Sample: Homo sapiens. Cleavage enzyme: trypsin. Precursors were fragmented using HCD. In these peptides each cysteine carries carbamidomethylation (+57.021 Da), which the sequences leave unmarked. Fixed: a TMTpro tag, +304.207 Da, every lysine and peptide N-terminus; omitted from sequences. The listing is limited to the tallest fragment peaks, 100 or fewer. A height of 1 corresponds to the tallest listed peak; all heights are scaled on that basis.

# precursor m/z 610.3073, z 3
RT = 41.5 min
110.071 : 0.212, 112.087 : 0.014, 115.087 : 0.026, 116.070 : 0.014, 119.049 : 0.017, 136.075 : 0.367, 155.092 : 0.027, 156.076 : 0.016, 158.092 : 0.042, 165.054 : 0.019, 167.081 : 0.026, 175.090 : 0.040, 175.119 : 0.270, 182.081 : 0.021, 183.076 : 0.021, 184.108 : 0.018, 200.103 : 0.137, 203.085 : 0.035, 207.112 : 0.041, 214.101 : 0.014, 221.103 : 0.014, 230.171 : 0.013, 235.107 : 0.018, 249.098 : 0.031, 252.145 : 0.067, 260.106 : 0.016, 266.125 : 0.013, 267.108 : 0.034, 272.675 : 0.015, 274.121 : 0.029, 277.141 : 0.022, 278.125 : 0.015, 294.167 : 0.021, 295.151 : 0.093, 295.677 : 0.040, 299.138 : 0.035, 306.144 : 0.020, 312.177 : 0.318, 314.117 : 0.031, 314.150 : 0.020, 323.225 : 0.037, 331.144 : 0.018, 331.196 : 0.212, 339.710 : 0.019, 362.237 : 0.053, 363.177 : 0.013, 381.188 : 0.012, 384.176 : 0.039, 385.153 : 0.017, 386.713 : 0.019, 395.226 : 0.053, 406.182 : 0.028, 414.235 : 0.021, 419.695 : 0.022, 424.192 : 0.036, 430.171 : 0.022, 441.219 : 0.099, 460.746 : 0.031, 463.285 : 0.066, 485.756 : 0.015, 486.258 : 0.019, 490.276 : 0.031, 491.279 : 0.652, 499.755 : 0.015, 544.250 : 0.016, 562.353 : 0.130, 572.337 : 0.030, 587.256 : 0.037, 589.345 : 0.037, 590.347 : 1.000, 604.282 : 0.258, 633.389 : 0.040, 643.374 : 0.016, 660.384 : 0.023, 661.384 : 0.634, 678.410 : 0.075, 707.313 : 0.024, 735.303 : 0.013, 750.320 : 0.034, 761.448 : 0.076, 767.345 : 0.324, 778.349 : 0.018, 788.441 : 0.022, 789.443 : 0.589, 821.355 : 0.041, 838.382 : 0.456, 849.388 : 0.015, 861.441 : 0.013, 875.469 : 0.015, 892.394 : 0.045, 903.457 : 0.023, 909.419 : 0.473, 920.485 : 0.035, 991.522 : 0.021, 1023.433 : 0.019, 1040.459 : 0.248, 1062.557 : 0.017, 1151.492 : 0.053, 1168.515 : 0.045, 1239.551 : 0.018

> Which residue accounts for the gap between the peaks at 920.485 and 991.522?
The separation is 71.037, consistent with alanine (A) at residue mass 71.037.

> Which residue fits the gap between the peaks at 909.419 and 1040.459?
Gap 131.040: methionine (M), residue mass 131.040.

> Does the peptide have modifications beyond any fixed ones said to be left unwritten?
No, there is none to report.

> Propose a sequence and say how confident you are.
GEVAQMAAYYEHR
Certainty: high, 90%

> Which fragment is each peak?
y1 = 175.119; y2 = 312.177; y3 = 441.219; y4 = 604.282; y5 = 767.345; y5++ = 384.176; y6 = 838.382; y6++ = 419.695; y7 = 909.419; y8 = 1040.459; y9 = 1168.515; y10 = 1239.551; b1 = 362.237; b2 = 491.279; b3 = 590.347; b4 = 661.384; b5 = 789.443; b6 = 920.485; b7 = 991.522; b8 = 1062.557; y1-NH3 = 158.092; y2-H2O = 294.167; y2-NH3 = 295.151; y3-NH3 = 424.192; y4-NH3 = 587.256; y5-NH3 = 750.320; y6-NH3 = 821.355; y7-NH3 = 892.394; y8-NH3 = 1023.433; y9-NH3 = 1151.492; b3-H2O = 572.337; b4-H2O = 643.374; b6-NH3 = 903.457; a2 = 463.285; a3 = 562.353; a4 = 633.389; a5 = 761.448; MA-CO internal = 175.090; AQ internal = 200.103; MA internal = 203.085; AY-CO internal = 207.112; AY internal = 235.107; EH-H2O internal = 249.098; QM internal = 260.106; EH internal = 267.108; MAA internal = 274.121; AAY internal = 306.144; AQM internal = 331.144; YEH internal = 430.171; Imm-H = 110.071; Imm-R-NH3 = 112.087; Imm-Y = 136.075

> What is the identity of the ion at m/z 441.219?
m/z 441.219 is identified as y3, representing the last 3 residues (EHR), charge 1+.